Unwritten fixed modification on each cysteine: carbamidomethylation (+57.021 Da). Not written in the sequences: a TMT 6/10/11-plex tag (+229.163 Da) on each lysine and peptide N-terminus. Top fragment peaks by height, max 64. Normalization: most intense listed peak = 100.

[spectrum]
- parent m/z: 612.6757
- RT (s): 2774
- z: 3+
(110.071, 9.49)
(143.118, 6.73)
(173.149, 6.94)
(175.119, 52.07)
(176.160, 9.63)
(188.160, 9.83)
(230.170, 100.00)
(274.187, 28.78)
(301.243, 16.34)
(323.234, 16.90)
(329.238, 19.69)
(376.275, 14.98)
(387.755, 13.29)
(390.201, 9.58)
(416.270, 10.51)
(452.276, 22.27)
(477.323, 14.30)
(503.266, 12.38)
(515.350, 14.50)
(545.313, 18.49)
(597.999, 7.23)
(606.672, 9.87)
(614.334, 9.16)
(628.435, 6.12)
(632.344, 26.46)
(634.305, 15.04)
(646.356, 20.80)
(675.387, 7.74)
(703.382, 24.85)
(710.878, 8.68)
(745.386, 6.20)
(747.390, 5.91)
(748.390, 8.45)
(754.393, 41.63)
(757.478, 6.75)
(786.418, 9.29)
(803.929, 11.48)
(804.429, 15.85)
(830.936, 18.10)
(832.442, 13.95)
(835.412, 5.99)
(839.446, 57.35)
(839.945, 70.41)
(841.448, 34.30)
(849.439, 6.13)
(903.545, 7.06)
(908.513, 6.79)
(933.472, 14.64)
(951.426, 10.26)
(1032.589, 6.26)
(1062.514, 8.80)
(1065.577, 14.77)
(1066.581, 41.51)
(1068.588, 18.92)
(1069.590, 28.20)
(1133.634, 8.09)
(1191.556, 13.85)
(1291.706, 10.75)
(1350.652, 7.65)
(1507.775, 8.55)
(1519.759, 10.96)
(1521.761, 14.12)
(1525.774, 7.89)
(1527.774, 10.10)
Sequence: VSESATEEEIKR [high, 99%]
Monoisotopic mass: 1835.0042 Da
Matched intensity: 51%
Backbone bonds with an ion: 10 of 11
Source protein: Protein Pixie (pix, Q9VSS1)
Protein's organism: Drosophila melanogaster
Observed mass: 1835.005 Da
Order not fixed by the main ion series: I10-K11
Peak assignments: y1 175.119, y3++ 323.234, y4++ 387.755, y5 903.545, y5++ 452.276, y6 1032.589, y7 1133.634, y9 1291.706, y9++ 646.356, y10++ 710.878, y11 1507.775, y11++ 754.393, y11+++ 503.266, b1 329.238, b2 416.270, b3 545.313, b4 632.344, b5 703.382, b6 804.429, b7 933.472, b8 1062.514, b9 1191.556, y2-NH3 515.350, y3-NH3 628.435, y4-NH3 757.478, y11-H2O++ 745.386, b4-H2O 614.334, b6-H2O 786.418, a1 301.243, a5 675.387, precursor-H2O+++ 606.672, whole tag 230.170

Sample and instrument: Biological source: Drosophila melanogaster. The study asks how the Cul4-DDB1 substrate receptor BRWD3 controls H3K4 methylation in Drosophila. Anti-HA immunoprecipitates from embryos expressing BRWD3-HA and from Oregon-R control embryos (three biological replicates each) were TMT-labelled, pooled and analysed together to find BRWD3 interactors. Recorded for this sample: material: embryos; time: 18-24 h after egg laying; extract: anti-HA immunoprecipitation; mixed conditions: BRWD3-HA IP and Oregon-R control IP, 3 replicates each. Protease used: trypsin. Acquired on Orbitrap Fusion with HCD.